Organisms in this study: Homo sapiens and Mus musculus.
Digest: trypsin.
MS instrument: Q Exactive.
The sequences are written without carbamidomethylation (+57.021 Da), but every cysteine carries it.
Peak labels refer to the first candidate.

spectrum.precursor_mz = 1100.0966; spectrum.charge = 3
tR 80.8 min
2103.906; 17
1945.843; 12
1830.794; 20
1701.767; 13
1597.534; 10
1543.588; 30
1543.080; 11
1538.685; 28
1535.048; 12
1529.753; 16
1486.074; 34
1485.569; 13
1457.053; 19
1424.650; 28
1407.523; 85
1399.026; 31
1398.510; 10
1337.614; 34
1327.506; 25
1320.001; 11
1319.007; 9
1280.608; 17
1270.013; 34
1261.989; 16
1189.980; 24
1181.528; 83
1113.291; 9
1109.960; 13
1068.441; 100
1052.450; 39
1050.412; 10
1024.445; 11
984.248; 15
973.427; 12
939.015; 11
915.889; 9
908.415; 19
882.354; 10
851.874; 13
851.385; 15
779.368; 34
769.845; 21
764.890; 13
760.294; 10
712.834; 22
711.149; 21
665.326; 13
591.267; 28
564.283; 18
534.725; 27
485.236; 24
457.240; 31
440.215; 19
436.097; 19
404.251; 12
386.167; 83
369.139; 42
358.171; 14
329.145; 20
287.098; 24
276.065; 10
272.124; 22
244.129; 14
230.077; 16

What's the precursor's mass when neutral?
It is 3297.268 Da, since (m/z − 1.00728) × 3 gives that value.

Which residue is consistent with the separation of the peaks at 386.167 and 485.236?
Taking the difference yields 99.069, in agreement with valine (V), residue mass 99.068.

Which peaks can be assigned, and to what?
* 404.251 = y3 +KEK
* 564.283 = y4 +C
* 665.326 = y5 +T
* 779.368 = y6 +N
* 908.415 = y7 +E
* 1068.441 = y8 +C
* 534.725 = y8^2+
* 1181.528 = y9 +I
* 591.267 = y9^2+
* 1280.608 = y10 +V
* 1337.614 = y11 +G
* 1424.650 = y12 +S
* 712.834 = y12^2+
* 1538.685 = y13 +N
* 769.845 = y13^2+
* 1701.767 = y14 +Y
* 851.385 = y14^2+
* 1830.794 = y15 +E
* 915.889 = y15^2+
* 1945.843 = y16 +D
* 973.427 = y16^2+
* 2103.906 = y18 +GT
* 1052.450 = y18^2+
* 1109.960 = y19^2+ +D
* 1189.980 = y20^2+ +C
* 1270.013 = y21^2+ +C
* 1327.506 = y22^2+ +D
* 1407.523 = y23^2+ +C
* 1457.053 = y24^2+ +V
* 1485.569 = y25^2+ +G
* 1543.080 = y26^2+ +D
* 329.145 = b3 +VND
* 386.167 = b4 +G
* 485.236 = b5 +V
* 760.294 = b7 +CD
* 1597.534 = b14
* 1319.007 = y22-NH3^2+
* 1398.510 = y23-H2O^2+
* 1399.026 = y23-NH3^2+
* 369.139 = b4-NH3
* 358.171 = a4
* 457.240 = a5
* 230.077 = int. ND
* 244.129 = int. SGV
* 272.124 = int. DGV
* 276.065 = int. CD
* 287.098 = int. NDG
* 436.097 = int. CDC
* 1486.074 = y25^2+ M+1
* 1543.588 = y26^2+ M+1

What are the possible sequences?
VNDGVCDCCDGTDEYNSGVICENTCKEK (confidence 99%)

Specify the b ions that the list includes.
b3, b4, b5, b7 and b14.

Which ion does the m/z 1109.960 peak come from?
m/z: 1109.960 | Ion: y19^2+ | Description: the last 19 residues (DGTDEYNSGVICENTCKEK), charge 2+

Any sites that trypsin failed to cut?
Yes; the enzyme missed 1, after K26.